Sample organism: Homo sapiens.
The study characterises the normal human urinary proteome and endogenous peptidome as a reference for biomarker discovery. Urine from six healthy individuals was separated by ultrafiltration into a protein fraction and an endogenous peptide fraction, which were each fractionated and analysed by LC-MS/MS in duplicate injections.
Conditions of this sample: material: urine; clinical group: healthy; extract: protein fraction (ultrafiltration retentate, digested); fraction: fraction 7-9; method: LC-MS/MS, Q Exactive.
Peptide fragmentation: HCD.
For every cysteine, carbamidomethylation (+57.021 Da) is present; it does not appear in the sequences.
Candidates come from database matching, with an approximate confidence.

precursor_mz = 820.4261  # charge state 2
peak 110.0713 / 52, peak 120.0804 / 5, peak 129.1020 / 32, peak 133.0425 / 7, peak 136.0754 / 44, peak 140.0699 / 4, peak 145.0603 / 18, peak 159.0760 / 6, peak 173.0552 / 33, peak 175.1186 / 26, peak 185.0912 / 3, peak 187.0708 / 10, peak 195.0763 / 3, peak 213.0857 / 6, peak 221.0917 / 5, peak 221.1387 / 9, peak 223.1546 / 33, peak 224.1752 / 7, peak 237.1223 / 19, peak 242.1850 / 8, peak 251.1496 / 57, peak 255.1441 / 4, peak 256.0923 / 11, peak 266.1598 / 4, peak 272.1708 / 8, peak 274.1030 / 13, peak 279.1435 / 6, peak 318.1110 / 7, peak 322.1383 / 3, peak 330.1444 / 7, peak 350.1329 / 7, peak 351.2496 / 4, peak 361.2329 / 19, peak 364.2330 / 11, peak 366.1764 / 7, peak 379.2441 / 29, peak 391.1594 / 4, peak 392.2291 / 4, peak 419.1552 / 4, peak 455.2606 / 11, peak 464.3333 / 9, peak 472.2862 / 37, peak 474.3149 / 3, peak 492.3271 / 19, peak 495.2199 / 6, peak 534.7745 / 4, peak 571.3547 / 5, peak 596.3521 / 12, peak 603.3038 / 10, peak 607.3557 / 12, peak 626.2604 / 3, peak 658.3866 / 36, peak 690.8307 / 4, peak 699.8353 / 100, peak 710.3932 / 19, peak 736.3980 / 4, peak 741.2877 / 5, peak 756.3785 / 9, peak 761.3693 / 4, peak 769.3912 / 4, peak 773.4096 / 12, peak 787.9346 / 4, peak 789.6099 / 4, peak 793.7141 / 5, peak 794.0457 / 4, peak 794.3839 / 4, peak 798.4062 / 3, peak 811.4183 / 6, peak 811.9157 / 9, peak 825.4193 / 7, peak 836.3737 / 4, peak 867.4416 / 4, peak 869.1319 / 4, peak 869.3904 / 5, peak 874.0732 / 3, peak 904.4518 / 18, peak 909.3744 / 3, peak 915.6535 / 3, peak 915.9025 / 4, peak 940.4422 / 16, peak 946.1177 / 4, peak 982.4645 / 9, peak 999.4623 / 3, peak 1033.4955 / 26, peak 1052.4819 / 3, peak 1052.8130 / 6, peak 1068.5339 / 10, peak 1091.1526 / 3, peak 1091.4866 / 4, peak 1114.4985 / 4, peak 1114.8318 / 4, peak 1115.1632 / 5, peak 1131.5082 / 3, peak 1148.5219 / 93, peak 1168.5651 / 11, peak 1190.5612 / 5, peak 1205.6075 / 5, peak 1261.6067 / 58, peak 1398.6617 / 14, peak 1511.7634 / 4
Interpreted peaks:
mz,ion
175.1186,y1+ +R
472.2862,y4+ +PTV
571.3547,y5+ +V
658.3866,y6+ +S
773.4096,y7+ +D
904.4518,y8+ +M
1033.4955,y9+ +E
1148.5219,y10+ +D
1261.6067,y11+ +I
1398.6617,y12+ +H
699.8353,y12++
756.3785,y13++ +L
242.1850,b2+ +KL
379.2441,b3+ +H
492.3271,b4+ +I
607.3557,b5+ +D
736.3980,b6+ +E
867.4416,b7+ +M
982.4645,b8+ +D
1168.5651,b10+ +SV
455.2606,y4-NH3+
690.8307,y12-H2O++
224.1752,b2-H2O+
361.2329,b3-H2O+
474.3149,b4-H2O+
351.2496,a3+
464.3333,a4+
811.4183,precursor-H2O++
811.9157,precursor-NH3++
223.1546,LH-CO internal
251.1496,LH internal
364.2330,LHI internal
366.1764,HID internal
495.2199,HIDE internal
110.0713,immonium H
Assignment: KLHIDEMDSVPTVR [secure, 99%]
Elemental formula: C70H118N20O23S | Calculated mass: 1638.8399 Da | Cleavages seen: 11 of 13 | Source protein: Vascular cell adhesion protein 1 (VCAM1, P19320) | Protein positions: 198-211 | Species: Homo sapiens | Order not shown by the fragments: P11-V13